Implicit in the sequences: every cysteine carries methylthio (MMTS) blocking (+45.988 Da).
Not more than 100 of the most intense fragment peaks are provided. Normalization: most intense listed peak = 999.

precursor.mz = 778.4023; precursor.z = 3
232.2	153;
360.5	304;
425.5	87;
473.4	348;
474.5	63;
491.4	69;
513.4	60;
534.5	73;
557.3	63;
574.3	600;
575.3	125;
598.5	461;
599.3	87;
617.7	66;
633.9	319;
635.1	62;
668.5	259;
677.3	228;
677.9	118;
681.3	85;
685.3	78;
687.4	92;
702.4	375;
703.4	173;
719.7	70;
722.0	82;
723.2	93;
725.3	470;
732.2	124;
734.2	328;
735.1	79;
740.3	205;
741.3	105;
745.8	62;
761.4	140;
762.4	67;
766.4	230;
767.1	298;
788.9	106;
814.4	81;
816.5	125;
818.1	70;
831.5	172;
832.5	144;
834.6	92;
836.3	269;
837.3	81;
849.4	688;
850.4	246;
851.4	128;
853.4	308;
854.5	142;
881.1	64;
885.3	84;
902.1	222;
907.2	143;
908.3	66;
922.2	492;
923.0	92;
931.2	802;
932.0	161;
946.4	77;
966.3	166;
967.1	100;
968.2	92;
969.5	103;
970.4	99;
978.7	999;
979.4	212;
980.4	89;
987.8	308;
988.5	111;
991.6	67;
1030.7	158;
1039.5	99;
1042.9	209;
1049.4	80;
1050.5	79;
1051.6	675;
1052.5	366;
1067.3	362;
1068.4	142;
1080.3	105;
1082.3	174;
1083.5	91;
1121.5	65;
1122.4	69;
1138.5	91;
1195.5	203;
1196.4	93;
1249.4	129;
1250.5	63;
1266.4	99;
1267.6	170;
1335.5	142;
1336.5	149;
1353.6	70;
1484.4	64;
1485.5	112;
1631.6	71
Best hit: AAIQENLIDNLASMFQTIQGR (firm)
Modifications: none | Chemical formula: C100H165N29O33S | Calculated monoisotopic mass: 2332.1845 Da | Matched intensity: 61% | Bonds covered: 14 of 20 | Source protein: EH domain-containing protein 1 (BEMITA_LOCUS9251, A0A9P0F625)
Peak labels:
m/z 232.2: y2
m/z 473.4: y4
m/z 574.3: y5
m/z 702.4: y6
m/z 849.4: y7
m/z 425.5: y7^2
m/z 980.4: y8
m/z 1067.3: y9
m/z 534.5: y9^2
m/z 1138.5: y10
m/z 1039.5: y18^2
m/z 513.4: b5
m/z 740.3: b7
m/z 853.4: b8
m/z 1195.5: b11
m/z 598.5: b11^2
m/z 633.9: b12^2
m/z 1353.6: b13
m/z 677.3: b13^2
m/z 816.5: b15^2
m/z 931.2: b17^2
m/z 987.8: b18^2
m/z 1051.6: b19^2
m/z 1080.3: b20^2
m/z 557.3: y5-NH3
m/z 685.3: y6-NH3
m/z 831.5: y7-H2O
m/z 1121.5: y10-NH3
m/z 902.1: y16-H2O^2
m/z 836.3: b8-NH3
m/z 668.5: b13-H2O^2
m/z 734.2: b14-H2O^2
m/z 922.2: b17-H2O^2
m/z 978.7: b18-H2O^2
m/z 474.5: y4 iso1
m/z 575.3: y5 iso1
m/z 703.4: y6 iso1
m/z 741.3: b7 iso1
m/z 837.3: b8-NH3 iso1
m/z 850.4: y7 iso1
m/z 854.5: b8 iso1
m/z 1068.4: y9 iso1
m/z 1196.4: b11 iso1

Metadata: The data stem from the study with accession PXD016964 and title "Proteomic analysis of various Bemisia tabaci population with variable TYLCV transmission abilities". Sample organism: Bemisia tabaci. The sample: material: whole adult insects; medium: cotton seedlings. Digested with trypsin. Instrument used: LTQ Orbitrap Velos. Fragment m/z values are accurate only to about 0.5.